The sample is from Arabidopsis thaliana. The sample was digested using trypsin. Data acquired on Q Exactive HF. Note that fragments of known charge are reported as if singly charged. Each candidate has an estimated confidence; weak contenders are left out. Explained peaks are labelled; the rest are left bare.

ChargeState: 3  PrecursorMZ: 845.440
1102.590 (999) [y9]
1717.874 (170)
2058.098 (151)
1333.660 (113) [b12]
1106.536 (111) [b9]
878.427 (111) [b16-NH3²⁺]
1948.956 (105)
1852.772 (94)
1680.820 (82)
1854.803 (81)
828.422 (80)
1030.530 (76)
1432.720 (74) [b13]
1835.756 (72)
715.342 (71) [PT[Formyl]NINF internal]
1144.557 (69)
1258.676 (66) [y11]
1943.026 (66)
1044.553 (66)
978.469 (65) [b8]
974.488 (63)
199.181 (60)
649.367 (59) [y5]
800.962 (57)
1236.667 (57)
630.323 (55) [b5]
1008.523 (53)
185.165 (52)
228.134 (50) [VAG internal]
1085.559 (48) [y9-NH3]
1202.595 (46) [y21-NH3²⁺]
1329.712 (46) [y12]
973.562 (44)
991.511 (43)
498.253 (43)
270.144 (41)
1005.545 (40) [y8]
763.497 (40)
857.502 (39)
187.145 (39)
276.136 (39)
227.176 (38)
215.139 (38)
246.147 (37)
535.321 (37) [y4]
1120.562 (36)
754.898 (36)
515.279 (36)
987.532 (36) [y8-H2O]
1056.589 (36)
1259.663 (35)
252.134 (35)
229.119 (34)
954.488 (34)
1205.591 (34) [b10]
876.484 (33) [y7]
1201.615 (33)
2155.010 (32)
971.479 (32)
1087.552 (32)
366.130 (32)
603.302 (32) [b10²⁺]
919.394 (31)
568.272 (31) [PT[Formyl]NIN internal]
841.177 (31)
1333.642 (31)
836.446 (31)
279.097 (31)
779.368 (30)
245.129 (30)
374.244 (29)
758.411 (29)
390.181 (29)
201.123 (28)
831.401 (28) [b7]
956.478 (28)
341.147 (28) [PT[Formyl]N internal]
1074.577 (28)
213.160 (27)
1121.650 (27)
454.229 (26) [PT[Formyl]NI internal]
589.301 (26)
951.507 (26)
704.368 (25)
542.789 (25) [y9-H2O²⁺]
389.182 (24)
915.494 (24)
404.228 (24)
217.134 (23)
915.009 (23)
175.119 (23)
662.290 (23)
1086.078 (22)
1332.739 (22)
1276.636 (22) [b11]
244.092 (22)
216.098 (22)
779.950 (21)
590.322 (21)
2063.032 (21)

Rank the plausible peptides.
1) LKDC[Carbamidomethyl]LSNFQVAGVPT[Formyl]NINFLQK: 0.90

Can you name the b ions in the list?
b5, b7, b8, b9, b10, b11, b12 and b13.

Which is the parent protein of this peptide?
Methylcrotonoyl-CoA carboxylase subunit alpha, mitochondrial (MCCA, Q42523), residues 441 to 462; the same sequence is also encoded elsewhere (other genes: 2).

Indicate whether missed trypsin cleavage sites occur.
It contains 1, located after K2.